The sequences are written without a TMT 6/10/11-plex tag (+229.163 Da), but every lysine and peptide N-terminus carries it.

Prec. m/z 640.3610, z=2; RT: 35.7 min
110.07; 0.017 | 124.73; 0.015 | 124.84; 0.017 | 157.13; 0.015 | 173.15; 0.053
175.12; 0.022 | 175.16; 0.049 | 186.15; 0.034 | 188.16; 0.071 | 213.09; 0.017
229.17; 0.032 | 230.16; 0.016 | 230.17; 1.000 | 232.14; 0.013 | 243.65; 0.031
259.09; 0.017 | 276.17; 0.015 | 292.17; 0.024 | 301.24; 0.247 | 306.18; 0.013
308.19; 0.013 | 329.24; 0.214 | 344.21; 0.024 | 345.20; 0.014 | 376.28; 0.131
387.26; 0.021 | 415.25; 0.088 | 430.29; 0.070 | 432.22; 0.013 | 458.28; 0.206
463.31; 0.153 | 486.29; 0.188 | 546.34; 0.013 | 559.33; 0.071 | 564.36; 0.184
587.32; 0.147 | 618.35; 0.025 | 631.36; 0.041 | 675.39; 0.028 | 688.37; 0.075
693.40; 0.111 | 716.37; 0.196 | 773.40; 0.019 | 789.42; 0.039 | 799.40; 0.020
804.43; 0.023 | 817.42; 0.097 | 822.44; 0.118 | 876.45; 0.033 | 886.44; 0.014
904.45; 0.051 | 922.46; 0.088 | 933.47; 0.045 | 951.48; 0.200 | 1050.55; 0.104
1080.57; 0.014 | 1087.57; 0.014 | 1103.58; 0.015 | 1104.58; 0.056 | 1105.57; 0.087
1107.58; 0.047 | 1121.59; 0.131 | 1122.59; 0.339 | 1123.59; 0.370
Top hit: VEEETSK, almost certain
Precursor mass error: +0.1 ppm | Explained intensity: 63% | Source protein: S1 RNA-binding domain-containing protein 1 (SRBD1, Q8N5C6) | Taxon: Homo sapiens | Neutral mass: 1278.707 Da
Fragment ions: intact tag (230.17) | int EE (259.09) | a(1) (301.24) | b(1) (329.24) | y(1) (376.28) | a(2) (430.29) | b(2) (458.28) | y(2) (463.31) | y(3)-H2O (546.34) | a(3) (559.33) | y(3) (564.36) | b(3) (587.32) | p-H2O++ (631.36) | y(4)-H2O (675.39) | a(4) (688.37) | y(4) (693.40) | b(4) (716.37) | a(5) (789.42) | b(5)-H2O (799.40) | y(5)-H2O (804.43) | b(5) (817.42) | y(5) (822.44) | a(6) (876.45) | b(6)-H2O (886.44) | b(6) (904.45) | y(6)-H2O (933.47) | y(6) (951.48)

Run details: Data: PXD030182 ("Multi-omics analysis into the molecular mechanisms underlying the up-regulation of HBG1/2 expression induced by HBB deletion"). Sample source (organism): Homo sapiens. Experimental condition: strain: HUDEP2; material: cells; mixed conditions: wild type and HBB knockout. Proteins were proteolysed with trypsin. These are HCD spectra acquired on LTQ Orbitrap.